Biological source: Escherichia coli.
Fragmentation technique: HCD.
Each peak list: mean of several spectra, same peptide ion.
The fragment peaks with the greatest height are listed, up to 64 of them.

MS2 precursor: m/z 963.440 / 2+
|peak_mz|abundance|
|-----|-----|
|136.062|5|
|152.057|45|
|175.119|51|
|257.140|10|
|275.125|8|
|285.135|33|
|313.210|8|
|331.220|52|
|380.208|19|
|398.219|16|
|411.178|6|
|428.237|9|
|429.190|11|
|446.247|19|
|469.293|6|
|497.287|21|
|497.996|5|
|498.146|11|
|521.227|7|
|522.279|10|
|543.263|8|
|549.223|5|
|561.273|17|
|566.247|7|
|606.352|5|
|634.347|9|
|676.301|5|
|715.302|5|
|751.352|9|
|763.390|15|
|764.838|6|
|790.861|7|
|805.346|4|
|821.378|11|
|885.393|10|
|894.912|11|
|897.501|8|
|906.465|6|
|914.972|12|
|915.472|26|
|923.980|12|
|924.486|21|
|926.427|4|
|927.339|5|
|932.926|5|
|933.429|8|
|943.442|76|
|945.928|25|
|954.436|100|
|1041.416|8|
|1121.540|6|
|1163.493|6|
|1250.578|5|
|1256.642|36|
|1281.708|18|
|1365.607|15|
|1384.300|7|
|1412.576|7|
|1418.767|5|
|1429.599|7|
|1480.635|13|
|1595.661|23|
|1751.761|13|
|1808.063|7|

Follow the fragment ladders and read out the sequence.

The precursor ion (m/z 963.440, charge 2+) has a neutral mass of 1924.865 Da.

Start at 19.018 (water plus a proton) and follow the y series from the C-terminus:
y1 175.119: +156.101 = R
y2 331.220: +156.101 = R
y3 446.247: +115.027 = D
y4 561.273: +115.026 = D
y5 676.301: +115.028 = D
y6 805.346: +129.045 = E
y 1163.493: +358.147 = a stretch that the mass alone does not identify
y 1429.599: +266.106 = a gap consistent with E + H
Subtract the last y ion from the whole peptide (MH+): 496.27 = a stretch that the mass alone does not identify

The b series is read from the N-terminus and starts from a proton (1.007):
b2 285.135: +284.128 = a gap consistent with F + H
b3 398.219: +113.084 = L/I
b4 497.287: +99.068 = V
b5 634.347: +137.060 = H
b6 763.390: +129.043 = E
b 1121.540: +358.150 = a stretch that the mass alone does not identify
b 1250.578: +129.038 = E
b 1365.607: +115.029 = D
b 1480.635: +115.028 = D
b 1595.661: +115.026 = D
b 1751.761: +156.100 = R
Gap from the last b ion to MH+ - H2O: 156.10 = R

Putting the steps together: [gap 284.128]LVHE[gap 358.150]EDDDRR. This is not a full sequence. Leu and Ile weigh the same, so both are written L.

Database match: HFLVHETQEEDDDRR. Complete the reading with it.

Gap 284.128 -> HF (284.127)
Gap 358.150 -> TQE (358.149)
Whole peptide: calculated 1924.866 Da, measured 1924.865.

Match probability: 99%
Identified fragments: 175.119 (y1) | 257.140 (a2) | 285.135 (b2) | 313.210 (y2-H2O) | 331.220 (y2) | 380.208 (b3-H2O) | 398.219 (b3) | 428.237 (y3-H2O) | 446.247 (y3) | 469.293 (a4) | 497.287 (b4) | 543.263 (y4-H2O) | 561.273 (y4) | 606.352 (a5) | 634.347 (b5) | 676.301 (y5) | 715.302 (y11²⁺) | 763.390 (b6) | 764.838 (y12²⁺) | 805.346 (y6) | 821.378 (y13²⁺) | 894.912 (y14²⁺) | 954.436 (precursor-H2O²⁺) | 1121.540 (b9) | 1163.493 (y9) | 1250.578 (b10) | 1365.607 (b11) | 1412.576 (y11-NH3) | 1429.599 (y11) | 1480.635 (b12) | 1595.661 (b13) | 1751.761 (b14)